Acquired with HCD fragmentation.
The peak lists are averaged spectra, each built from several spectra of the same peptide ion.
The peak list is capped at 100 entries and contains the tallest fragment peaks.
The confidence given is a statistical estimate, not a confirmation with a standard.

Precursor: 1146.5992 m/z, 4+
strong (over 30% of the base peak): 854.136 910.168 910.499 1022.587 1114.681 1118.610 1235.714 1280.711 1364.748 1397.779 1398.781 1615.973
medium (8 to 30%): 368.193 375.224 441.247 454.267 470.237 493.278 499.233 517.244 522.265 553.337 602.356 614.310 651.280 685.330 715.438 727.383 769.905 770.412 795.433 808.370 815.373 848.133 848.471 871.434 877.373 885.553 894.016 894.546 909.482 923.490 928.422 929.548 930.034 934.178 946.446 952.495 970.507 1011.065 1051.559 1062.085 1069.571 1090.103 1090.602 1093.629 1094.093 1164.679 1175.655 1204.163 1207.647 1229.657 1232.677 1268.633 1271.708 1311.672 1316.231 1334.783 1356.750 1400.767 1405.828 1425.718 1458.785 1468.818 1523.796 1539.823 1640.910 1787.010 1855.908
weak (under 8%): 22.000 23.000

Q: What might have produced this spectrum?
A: SLAGGMPLSGVVGNANIMDAPAPGGLGGTYAGNPLAVAAAHAVLNIIDK
Probability: 0.99

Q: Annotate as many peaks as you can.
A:
mz,ion
368.193,b5-H2O+
375.224,y3+
454.267,int PLSGV
493.278,int PAPGGL
499.233,b6-H2O+
517.244,b6+
553.337,int PLSGVV
602.356,y5+
715.438,y6+
727.383,b8+
854.136,y27+++
871.434,b10+
885.553,y8+
894.016,y18++
910.168,y29+++
910.499,y29+++ M+1
952.495,b11-H2O+
970.507,b11+
1011.065,y20++
1051.559,b12-H2O+
1069.571,b12+
1090.103,y22++
1090.602,y22++ M+1
1093.629,y10+
1118.610,y23++
1164.679,y11+
1235.714,y12+
1271.708,y27-H2O++
1280.711,y27++
1311.672,b15+
1316.231,y28++
1334.783,y13+
1364.748,y29++
1405.828,y14+
1425.718,b16+
1615.973,y16+
1787.010,y18+
1855.908,b20+

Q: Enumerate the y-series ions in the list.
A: y3, y5, y6, y8, y10, y11, y12, y13, y14, y16, y18, y20, y22, y23, y27, y28 and y29.

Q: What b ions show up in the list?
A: b6, b8, b10, b11, b12, b15, b16 and b20.

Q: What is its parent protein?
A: 4-aminobutyrate aminotransferase PuuE (puuE, P50457), residues 268 to 316.

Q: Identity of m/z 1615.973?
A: Ion y16+ is the peak at m/z 1615.973: the last 16 residues (PLAVAAAHAVLNIIDK), charge 1+.